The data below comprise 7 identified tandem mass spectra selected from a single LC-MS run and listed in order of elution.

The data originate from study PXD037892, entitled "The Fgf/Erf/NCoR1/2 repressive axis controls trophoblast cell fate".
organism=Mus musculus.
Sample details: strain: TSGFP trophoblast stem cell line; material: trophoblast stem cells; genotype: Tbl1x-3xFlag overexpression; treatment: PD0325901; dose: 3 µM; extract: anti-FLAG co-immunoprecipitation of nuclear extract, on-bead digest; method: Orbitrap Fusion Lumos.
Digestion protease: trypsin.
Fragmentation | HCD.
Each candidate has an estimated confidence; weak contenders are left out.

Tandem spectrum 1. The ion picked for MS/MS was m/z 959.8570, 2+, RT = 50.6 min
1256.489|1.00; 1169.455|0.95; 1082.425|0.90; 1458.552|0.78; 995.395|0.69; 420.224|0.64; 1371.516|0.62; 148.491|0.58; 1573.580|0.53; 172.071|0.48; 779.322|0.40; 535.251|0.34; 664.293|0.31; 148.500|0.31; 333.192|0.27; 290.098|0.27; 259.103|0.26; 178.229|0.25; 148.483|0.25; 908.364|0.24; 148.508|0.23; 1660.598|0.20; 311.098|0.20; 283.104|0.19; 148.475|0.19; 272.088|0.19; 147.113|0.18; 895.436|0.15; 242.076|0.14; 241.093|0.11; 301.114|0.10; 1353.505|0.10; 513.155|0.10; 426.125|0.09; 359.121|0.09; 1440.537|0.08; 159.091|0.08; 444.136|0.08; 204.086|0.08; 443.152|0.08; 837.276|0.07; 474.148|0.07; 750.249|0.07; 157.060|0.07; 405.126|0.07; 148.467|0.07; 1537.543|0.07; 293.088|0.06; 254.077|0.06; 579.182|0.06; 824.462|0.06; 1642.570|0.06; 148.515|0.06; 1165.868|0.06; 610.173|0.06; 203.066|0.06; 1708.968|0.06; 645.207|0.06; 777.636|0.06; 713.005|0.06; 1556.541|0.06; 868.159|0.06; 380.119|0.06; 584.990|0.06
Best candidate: GNSSDSDSSSSEDEDSWK, probability 0.99
Fragment annotation:
1256.489|1.00 "y11"; 1169.455|0.95 "y10"; 1082.425|0.90 "y9"; 1458.552|0.78 "y13"; 995.395|0.69 "y8"; 420.224|0.64 "y3"; 1371.516|0.62 "y12"; 148.491|0.58 "n/a"; 1573.580|0.53 "y14"; 172.071|0.48 "b2"; 779.322|0.40 "y6"; 535.251|0.34 "y4"; 664.293|0.31 "y5"; 148.500|0.31 "n/a"; 333.192|0.27 "y2"; 290.098|0.27 "internal-SSD"; 259.103|0.26 "b3"; 178.229|0.25 "n/a"; 148.483|0.25 "n/a"; 908.364|0.24 "y7"; 148.508|0.23 "n/a"; 1660.598|0.20 "y15"; 311.098|0.20 "n/a"; 283.104|0.19 "n/a"; 148.475|0.19 "n/a"; 272.088|0.19 "internal-SSD-18"; 147.113|0.18 "y1"; 895.436|0.15 "n/a"; 242.076|0.14 "b3-17"; 241.093|0.11 "b3-18"; 301.114|0.10 "n/a"; 1353.505|0.10 "y12-18"; 513.155|0.10 "n/a"; 426.125|0.09 "n/a"; 359.121|0.09 "n/a"; 1440.537|0.08 "y13-18"; 159.091|0.08 "imm. W"; 444.136|0.08 "b5-17"; 204.086|0.08 "n/a"; 443.152|0.08 "b5-18"; 837.276|0.07 "b9"; 474.148|0.07 "n/a"; 750.249|0.07 "b8"; 157.060|0.07 "n/a"; 405.126|0.07 "internal-SDSD"; 148.467|0.07 "n/a"; 1537.543|0.07 "n/a"; 293.088|0.06 "n/a"; 254.077|0.06 "n/a"; 579.182|0.06 "n/a"; 824.462|0.06 "n/a"; 1642.570|0.06 "n/a"; 148.515|0.06 "n/a"; 1165.868|0.06 "n/a"; 610.173|0.06 "n/a"; 203.066|0.06 "internal-SD"; 1708.968|0.06 "n/a"; 645.207|0.06 "b7-18"; 777.636|0.06 "n/a"; 713.005|0.06 "n/a"; 1556.541|0.06 "y14-17"; 868.159|0.06 "n/a"; 380.119|0.06 "n/a"; 584.990|0.06 "n/a"

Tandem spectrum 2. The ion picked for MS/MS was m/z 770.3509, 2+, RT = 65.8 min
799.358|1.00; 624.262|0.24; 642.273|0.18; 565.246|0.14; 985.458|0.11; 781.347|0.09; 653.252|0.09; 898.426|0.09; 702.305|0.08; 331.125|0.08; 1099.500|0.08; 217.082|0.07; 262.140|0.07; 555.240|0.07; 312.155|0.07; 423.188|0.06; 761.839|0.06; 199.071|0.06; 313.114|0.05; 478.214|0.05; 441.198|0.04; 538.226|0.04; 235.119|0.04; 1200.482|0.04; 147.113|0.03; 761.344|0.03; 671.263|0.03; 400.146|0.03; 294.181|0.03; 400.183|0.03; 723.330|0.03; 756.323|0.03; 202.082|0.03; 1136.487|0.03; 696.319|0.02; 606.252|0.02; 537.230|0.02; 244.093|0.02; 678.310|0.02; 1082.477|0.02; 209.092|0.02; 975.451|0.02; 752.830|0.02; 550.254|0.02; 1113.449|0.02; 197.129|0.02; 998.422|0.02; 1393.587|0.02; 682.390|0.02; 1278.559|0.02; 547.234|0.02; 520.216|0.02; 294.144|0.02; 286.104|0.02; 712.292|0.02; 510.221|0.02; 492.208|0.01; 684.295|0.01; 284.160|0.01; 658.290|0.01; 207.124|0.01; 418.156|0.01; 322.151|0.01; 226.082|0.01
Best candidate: (-17.03)-QLSENSVPHSSEDK, probability 0.99
Fragment annotation:
799.358|1.00 "y7"; 624.262|0.24 "b6-18"; 642.273|0.18 "b6"; 565.246|0.14 "y5"; 985.458|0.11 "y9"; 781.347|0.09 "y7-18"; 653.252|0.09 "internal-PHSSED"; 898.426|0.09 "y8"; 702.305|0.08 "y6"; 331.125|0.08 "internal-SEN"; 1099.500|0.08 "y10"; 217.082|0.07 "internal-SE"; 262.140|0.07 "y2"; 555.240|0.07 "b5"; 312.155|0.07 "b3"; 423.188|0.06 "b4-18"; 761.839|0.06 "precursor-17(2+)"; 199.071|0.06 "internal-SE-18"; 313.114|0.05 "internal-SEN-18"; 478.214|0.05 "y4"; 441.198|0.04 "b4"; 538.226|0.04 "internal-PHSSE"; 235.119|0.04 "internal-PH"; 1200.482|0.04 "n/a"; 147.113|0.03 "y1"; 761.344|0.03 "precursor-18(2+)"; 671.263|0.03 "n/a"; 400.146|0.03 "n/a"; 294.181|0.03 "n/a"; 400.183|0.03 "y7(2+)"; 723.330|0.03 "b7-18"; 756.323|0.03 "n/a"; 202.082|0.03 "internal-NS"; 1136.487|0.03 "n/a"; 696.319|0.02 "n/a"; 606.252|0.02 "n/a"; 537.230|0.02 "b5-18"; 244.093|0.02 "internal-EN"; 678.310|0.02 "n/a"; 1082.477|0.02 "y10-17"; 209.092|0.02 "n/a"; 975.451|0.02 "b9"; 752.830|0.02 "n/a"; 550.254|0.02 "y10(2+)"; 1113.449|0.02 "n/a"; 197.129|0.02 "a2"; 998.422|0.02 "n/a"; 1393.587|0.02 "b13"; 682.390|0.02 "n/a"; 1278.559|0.02 "b12"; 547.234|0.02 "y5-18"; 520.216|0.02 "n/a"; 294.144|0.02 "b3-18"; 286.104|0.02 "n/a"; 712.292|0.02 "n/a"; 510.221|0.02 "n/a"; 492.208|0.01 "n/a"; 684.295|0.01 "y6-18"; 284.160|0.01 "a3"; 658.290|0.01 "y12(2+)"; 207.124|0.01 "internal-PH-28"; 418.156|0.01 "internal-SENS"; 322.151|0.01 "internal-PHS"; 226.082|0.01 "internal-EN-18"

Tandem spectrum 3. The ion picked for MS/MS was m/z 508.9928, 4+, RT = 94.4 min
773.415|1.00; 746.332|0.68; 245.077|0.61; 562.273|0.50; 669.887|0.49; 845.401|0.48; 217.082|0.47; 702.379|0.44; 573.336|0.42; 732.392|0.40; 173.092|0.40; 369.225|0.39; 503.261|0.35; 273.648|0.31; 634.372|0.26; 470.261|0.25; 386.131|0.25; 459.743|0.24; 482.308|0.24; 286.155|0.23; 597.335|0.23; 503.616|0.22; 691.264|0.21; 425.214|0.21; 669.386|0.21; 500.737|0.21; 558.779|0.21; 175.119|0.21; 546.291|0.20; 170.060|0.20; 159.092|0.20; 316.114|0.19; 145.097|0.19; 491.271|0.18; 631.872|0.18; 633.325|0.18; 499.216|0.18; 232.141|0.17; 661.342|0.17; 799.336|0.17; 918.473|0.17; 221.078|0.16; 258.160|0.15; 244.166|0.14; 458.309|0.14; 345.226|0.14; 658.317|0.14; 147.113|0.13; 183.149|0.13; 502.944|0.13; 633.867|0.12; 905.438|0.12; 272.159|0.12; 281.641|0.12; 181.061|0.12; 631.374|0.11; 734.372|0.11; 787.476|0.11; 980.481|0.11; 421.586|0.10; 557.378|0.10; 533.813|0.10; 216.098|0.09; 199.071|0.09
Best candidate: C(+45.99)VHIWNTQSGSLVHSYR, probability 0.99
Fragment annotation:
773.415|1.00 "n/a"; 746.332|0.68 "n/a"; 245.077|0.61 "n/a"; 562.273|0.50 "y4"; 669.887|0.49 "n/a"; 845.401|0.48 "n/a"; 217.082|0.47 "n/a"; 702.379|0.44 "n/a"; 573.336|0.42 "n/a"; 732.392|0.40 "n/a"; 173.092|0.40 "n/a"; 369.225|0.39 "n/a"; 503.261|0.35 "y9(2+)"; 273.648|0.31 "n/a"; 634.372|0.26 "n/a"; 470.261|0.25 "n/a"; 386.131|0.25 "b3"; 459.743|0.24 "y8(2+)"; 482.308|0.24 "n/a"; 286.155|0.23 "n/a"; 597.335|0.23 "n/a"; 503.616|0.22 "n/a"; 691.264|0.21 "n/a"; 425.214|0.21 "y3"; 669.386|0.21 "n/a"; 500.737|0.21 "n/a"; 558.779|0.21 "y10-17(2+)"; 175.119|0.21 "y1"; 546.291|0.20 "n/a"; 170.060|0.20 "n/a"; 159.092|0.20 "imm. W"; 316.114|0.19 "n/a"; 145.097|0.19 "n/a"; 491.271|0.18 "n/a"; 631.872|0.18 "n/a"; 633.325|0.18 "n/a"; 499.216|0.18 "b4"; 232.141|0.17 "n/a"; 661.342|0.17 "y5"; 799.336|0.17 "b6"; 918.473|0.17 "y8"; 221.078|0.16 "a2"; 258.160|0.15 "n/a"; 244.166|0.14 "n/a"; 458.309|0.14 "n/a"; 345.226|0.14 "n/a"; 658.317|0.14 "n/a"; 147.113|0.13 "n/a"; 183.149|0.13 "n/a"; 502.944|0.13 "n/a"; 633.867|0.12 "n/a"; 905.438|0.12 "n/a"; 272.159|0.12 "n/a"; 281.641|0.12 "y4(2+)"; 181.061|0.12 "n/a"; 631.374|0.11 "n/a"; 734.372|0.11 "n/a"; 787.476|0.11 "n/a"; 980.481|0.11 "n/a"; 421.586|0.10 "n/a"; 557.378|0.10 "n/a"; 533.813|0.10 "n/a"; 216.098|0.09 "n/a"; 199.071|0.09 "n/a"

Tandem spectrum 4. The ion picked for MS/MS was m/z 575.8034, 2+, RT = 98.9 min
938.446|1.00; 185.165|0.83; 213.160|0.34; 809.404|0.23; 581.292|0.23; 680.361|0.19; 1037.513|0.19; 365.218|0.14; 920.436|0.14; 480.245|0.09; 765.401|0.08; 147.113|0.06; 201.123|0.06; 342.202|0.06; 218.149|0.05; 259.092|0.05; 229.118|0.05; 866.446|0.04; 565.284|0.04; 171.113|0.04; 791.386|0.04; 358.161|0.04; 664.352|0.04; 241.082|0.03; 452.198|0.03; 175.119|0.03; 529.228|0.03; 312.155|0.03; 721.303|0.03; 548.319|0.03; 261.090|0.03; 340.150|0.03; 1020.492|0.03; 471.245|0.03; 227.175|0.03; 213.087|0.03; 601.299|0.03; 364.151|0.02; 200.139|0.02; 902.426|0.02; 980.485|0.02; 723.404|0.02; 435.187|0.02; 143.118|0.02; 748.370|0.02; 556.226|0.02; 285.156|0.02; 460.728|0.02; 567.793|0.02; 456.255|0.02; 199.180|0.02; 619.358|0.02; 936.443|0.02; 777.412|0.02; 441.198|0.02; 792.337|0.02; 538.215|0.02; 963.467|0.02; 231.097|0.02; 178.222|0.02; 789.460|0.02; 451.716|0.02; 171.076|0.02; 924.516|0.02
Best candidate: LGNTTVIC(+45.99)GVK, probability 0.90
Fragment annotation:
938.446|1.00 "n/a"; 185.165|0.83 "n/a"; 213.160|0.34 "n/a"; 809.404|0.23 "n/a"; 581.292|0.23 "n/a"; 680.361|0.19 "n/a"; 1037.513|0.19 "y10"; 365.218|0.14 "n/a"; 920.436|0.14 "n/a"; 480.245|0.09 "n/a"; 765.401|0.08 "y7"; 147.113|0.06 "y1"; 201.123|0.06 "n/a"; 342.202|0.06 "n/a"; 218.149|0.05 "n/a"; 259.092|0.05 "n/a"; 229.118|0.05 "n/a"; 866.446|0.04 "y8"; 565.284|0.04 "y5"; 171.113|0.04 "b2"; 791.386|0.04 "n/a"; 358.161|0.04 "n/a"; 664.352|0.04 "y6"; 241.082|0.03 "n/a"; 452.198|0.03 "y4"; 175.119|0.03 "n/a"; 529.228|0.03 "n/a"; 312.155|0.03 "n/a"; 721.303|0.03 "n/a"; 548.319|0.03 "n/a"; 261.090|0.03 "n/a"; 340.150|0.03 "n/a"; 1020.492|0.03 "y10-17"; 471.245|0.03 "n/a"; 227.175|0.03 "n/a"; 213.087|0.03 "n/a"; 601.299|0.03 "n/a"; 364.151|0.02 "n/a"; 200.139|0.02 "n/a"; 902.426|0.02 "n/a"; 980.485|0.02 "y9"; 723.404|0.02 "n/a"; 435.187|0.02 "n/a"; 143.118|0.02 "a2"; 748.370|0.02 "y7-17"; 556.226|0.02 "n/a"; 285.156|0.02 "b3"; 460.728|0.02 "n/a"; 567.793|0.02 "n/a"; 456.255|0.02 "n/a"; 199.180|0.02 "n/a"; 619.358|0.02 "n/a"; 936.443|0.02 "n/a"; 777.412|0.02 "n/a"; 441.198|0.02 "n/a"; 792.337|0.02 "n/a"; 538.215|0.02 "n/a"; 963.467|0.02 "y9-17"; 231.097|0.02 "n/a"; 178.222|0.02 "n/a"; 789.460|0.02 "n/a"; 451.716|0.02 "n/a"; 171.076|0.02 "n/a"; 924.516|0.02 "n/a"

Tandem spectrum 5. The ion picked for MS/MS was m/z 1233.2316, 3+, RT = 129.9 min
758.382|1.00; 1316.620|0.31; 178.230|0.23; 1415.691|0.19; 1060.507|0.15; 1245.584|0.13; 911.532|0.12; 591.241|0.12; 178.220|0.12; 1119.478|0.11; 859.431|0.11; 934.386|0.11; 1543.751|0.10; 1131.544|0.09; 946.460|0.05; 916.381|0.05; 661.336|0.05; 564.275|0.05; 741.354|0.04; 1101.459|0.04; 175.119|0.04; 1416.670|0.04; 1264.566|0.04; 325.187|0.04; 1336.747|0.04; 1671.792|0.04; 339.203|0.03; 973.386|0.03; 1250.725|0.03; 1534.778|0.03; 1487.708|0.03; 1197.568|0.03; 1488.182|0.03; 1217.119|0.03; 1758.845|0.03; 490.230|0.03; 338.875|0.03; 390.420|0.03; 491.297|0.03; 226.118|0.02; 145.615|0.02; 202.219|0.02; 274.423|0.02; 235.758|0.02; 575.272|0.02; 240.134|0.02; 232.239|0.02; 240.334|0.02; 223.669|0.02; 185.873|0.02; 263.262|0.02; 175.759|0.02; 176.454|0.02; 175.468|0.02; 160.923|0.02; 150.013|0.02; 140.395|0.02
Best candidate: GQPGSAYDGTGQPSAAYLSMSQGAVANANSTPPPYER, probability 0.90
Fragment annotation:
758.382|1.00 "y6"; 1316.620|0.31 "y12"; 178.230|0.23 "n/a"; 1415.691|0.19 "y13"; 1060.507|0.15 "y9"; 1245.584|0.13 "y11"; 911.532|0.12 "n/a"; 591.241|0.12 "internal-PGSAYD"; 178.220|0.12 "n/a"; 1119.478|0.11 "b12"; 859.431|0.11 "y7"; 934.386|0.11 "b10"; 1543.751|0.10 "y15"; 1131.544|0.09 "y10"; 946.460|0.05 "y8"; 916.381|0.05 "b10-18"; 661.336|0.05 "y5"; 564.275|0.05 "y4"; 741.354|0.04 "y6-17"; 1101.459|0.04 "b12-18"; 175.119|0.04 "y1"; 1416.670|0.04 "n/a"; 1264.566|0.04 "n/a"; 325.187|0.04 "n/a"; 1336.747|0.04 "n/a"; 1671.792|0.04 "y16"; 339.203|0.03 "n/a"; 973.386|0.03 "n/a"; 1250.725|0.03 "n/a"; 1534.778|0.03 "n/a"; 1487.708|0.03 "n/a"; 1197.568|0.03 "n/a"; 1488.182|0.03 "n/a"; 1217.119|0.03 "n/a"; 1758.845|0.03 "y17"; 490.230|0.03 "internal-PSAAY"; 338.875|0.03 "n/a"; 390.420|0.03 "n/a"; 491.297|0.03 "n/a"; 226.118|0.02 "internal-QP"; 145.615|0.02 "n/a"; 202.219|0.02 "n/a"; 274.423|0.02 "n/a"; 235.758|0.02 "n/a"; 575.272|0.02 "n/a"; 240.134|0.02 "n/a"; 232.239|0.02 "n/a"; 240.334|0.02 "n/a"; 223.669|0.02 "n/a"; 185.873|0.02 "n/a"; 263.262|0.02 "n/a"; 175.759|0.02 "n/a"; 176.454|0.02 "n/a"; 175.468|0.02 "n/a"; 160.923|0.02 "n/a"; 150.013|0.02 "n/a"; 140.395|0.02 "n/a"

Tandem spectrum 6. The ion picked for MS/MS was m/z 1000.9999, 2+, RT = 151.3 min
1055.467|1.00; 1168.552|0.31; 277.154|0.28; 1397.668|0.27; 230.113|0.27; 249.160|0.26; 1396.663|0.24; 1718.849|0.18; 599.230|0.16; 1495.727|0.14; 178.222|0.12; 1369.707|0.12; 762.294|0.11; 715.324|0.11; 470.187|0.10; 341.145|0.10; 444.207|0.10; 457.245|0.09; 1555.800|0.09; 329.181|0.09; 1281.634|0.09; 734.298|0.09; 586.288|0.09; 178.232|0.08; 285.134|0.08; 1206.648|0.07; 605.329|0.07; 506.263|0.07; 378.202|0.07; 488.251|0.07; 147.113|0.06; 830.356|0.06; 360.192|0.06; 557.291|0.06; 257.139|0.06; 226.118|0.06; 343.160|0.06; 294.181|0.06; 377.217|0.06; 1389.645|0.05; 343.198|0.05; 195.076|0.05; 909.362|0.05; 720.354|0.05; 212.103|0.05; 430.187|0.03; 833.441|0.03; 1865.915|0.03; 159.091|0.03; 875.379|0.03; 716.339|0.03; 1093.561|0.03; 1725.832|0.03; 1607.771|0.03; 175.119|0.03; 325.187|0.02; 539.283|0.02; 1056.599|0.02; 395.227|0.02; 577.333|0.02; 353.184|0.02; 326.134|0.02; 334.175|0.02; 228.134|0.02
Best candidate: YLTQVDILPQDEEYFK, probability 0.99
Fragment annotation:
1055.467|1.00 "y8"; 1168.552|0.31 "y9"; 277.154|0.28 "b2"; 1397.668|0.27 "y11 M+1"; 230.113|0.27 "internal-TQ"; 249.160|0.26 "a2"; 1396.663|0.24 "y11"; 1718.849|0.18 "n/a"; 599.230|0.16 "internal-PQDEE"; 1495.727|0.14 "y12"; 178.222|0.12 "n/a"; 1369.707|0.12 "n/a"; 762.294|0.11 "internal-PQDEEY"; 715.324|0.11 "y5"; 470.187|0.10 "internal-PQDE"; 341.145|0.10 "internal-PQD"; 444.207|0.10 "internal-TQVD"; 457.245|0.09 "y3"; 1555.800|0.09 "n/a"; 329.181|0.09 "internal-TQV"; 1281.634|0.09 "y10"; 734.298|0.09 "n/a"; 586.288|0.09 "y4"; 178.232|0.08 "n/a"; 285.134|0.08 "n/a"; 1206.648|0.07 "n/a"; 605.329|0.07 "b5"; 506.263|0.07 "b4"; 378.202|0.07 "b3"; 488.251|0.07 "b4-18"; 147.113|0.06 "y1"; 830.356|0.06 "y6"; 360.192|0.06 "b3-18"; 557.291|0.06 "n/a"; 257.139|0.06 "n/a"; 226.118|0.06 "internal-PQ"; 343.160|0.06 "internal-QVD"; 294.181|0.06 "y2"; 377.217|0.06 "n/a"; 1389.645|0.05 "n/a"; 343.198|0.05 "internal-LTQ"; 195.076|0.05 "n/a"; 909.362|0.05 "n/a"; 720.354|0.05 "b6"; 212.103|0.05 "internal-TQ-18"; 430.187|0.03 "n/a"; 833.441|0.03 "b7"; 1865.915|0.03 "n/a"; 159.091|0.03 "n/a"; 875.379|0.03 "n/a"; 716.339|0.03 "n/a"; 1093.561|0.03 "n/a"; 1725.832|0.03 "n/a"; 1607.771|0.03 "n/a"; 175.119|0.03 "n/a"; 325.187|0.02 "internal-LTQ-18"; 539.283|0.02 "n/a"; 1056.599|0.02 "n/a"; 395.227|0.02 "n/a"; 577.333|0.02 "a5"; 353.184|0.02 "n/a"; 326.134|0.02 "n/a"; 334.175|0.02 "n/a"; 228.134|0.02 "internal-QV"

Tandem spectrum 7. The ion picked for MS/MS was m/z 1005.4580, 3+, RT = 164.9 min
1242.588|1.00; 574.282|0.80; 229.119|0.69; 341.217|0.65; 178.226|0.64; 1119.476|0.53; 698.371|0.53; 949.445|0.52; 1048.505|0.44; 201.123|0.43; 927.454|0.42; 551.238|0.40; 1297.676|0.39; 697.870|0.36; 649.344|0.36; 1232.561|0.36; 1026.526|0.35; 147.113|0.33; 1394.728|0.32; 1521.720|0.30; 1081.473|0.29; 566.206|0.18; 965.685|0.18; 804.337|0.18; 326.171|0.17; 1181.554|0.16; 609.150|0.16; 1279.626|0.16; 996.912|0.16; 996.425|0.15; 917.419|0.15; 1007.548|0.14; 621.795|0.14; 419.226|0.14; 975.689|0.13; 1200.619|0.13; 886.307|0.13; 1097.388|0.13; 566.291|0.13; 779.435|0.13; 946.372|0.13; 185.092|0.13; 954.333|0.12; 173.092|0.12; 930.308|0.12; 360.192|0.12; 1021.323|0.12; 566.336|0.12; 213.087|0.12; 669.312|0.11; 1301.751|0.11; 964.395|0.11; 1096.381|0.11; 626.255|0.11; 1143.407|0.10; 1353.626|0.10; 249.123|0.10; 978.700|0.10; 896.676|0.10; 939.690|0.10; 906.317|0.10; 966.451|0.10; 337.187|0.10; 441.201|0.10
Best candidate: HFTM(+15.99)NELTELYTFEPDLLDDPNSEK, probability 0.90
Fragment annotation:
1242.588|1.00 "y11"; 574.282|0.80 "y5"; 229.119|0.69 "n/a"; 341.217|0.65 "n/a"; 178.226|0.64 "n/a"; 1119.476|0.53 "b9"; 698.371|0.53 "n/a"; 949.445|0.52 "n/a"; 1048.505|0.44 "n/a"; 201.123|0.43 "n/a"; 927.454|0.42 "n/a"; 551.238|0.40 "b9-18(2+)"; 1297.676|0.39 "n/a"; 697.870|0.36 "n/a"; 649.344|0.36 "n/a"; 1232.561|0.36 "b10"; 1026.526|0.35 "n/a"; 147.113|0.33 "y1"; 1394.728|0.32 "n/a"; 1521.720|0.30 "n/a"; 1081.473|0.29 "n/a"; 566.206|0.18 "n/a"; 965.685|0.18 "n/a"; 804.337|0.18 "y7"; 326.171|0.17 "internal-PDL"; 1181.554|0.16 "n/a"; 609.150|0.16 "n/a"; 1279.626|0.16 "n/a"; 996.912|0.16 "n/a"; 996.425|0.15 "n/a"; 917.419|0.15 "y8"; 1007.548|0.14 "n/a"; 621.795|0.14 "y11(2+)"; 419.226|0.14 "n/a"; 975.689|0.13 "n/a"; 1200.619|0.13 "n/a"; 886.307|0.13 "n/a"; 1097.388|0.13 "n/a"; 566.291|0.13 "n/a"; 779.435|0.13 "n/a"; 946.372|0.13 "n/a"; 185.092|0.13 "n/a"; 954.333|0.12 "n/a"; 173.092|0.12 "y3-18(2+)"; 930.308|0.12 "n/a"; 360.192|0.12 "n/a"; 1021.323|0.12 "n/a"; 566.336|0.12 "n/a"; 213.087|0.12 "n/a"; 669.312|0.11 "internal-PDLLDD"; 1301.751|0.11 "n/a"; 964.395|0.11 "n/a"; 1096.381|0.11 "n/a"; 626.255|0.11 "n/a"; 1143.407|0.10 "n/a"; 1353.626|0.10 "y12-18"; 249.123|0.10 "n/a"; 978.700|0.10 "n/a"; 896.676|0.10 "n/a"; 939.690|0.10 "n/a"; 906.317|0.10 "n/a"; 966.451|0.10 "n/a"; 337.187|0.10 "n/a"; 441.201|0.10 "n/a"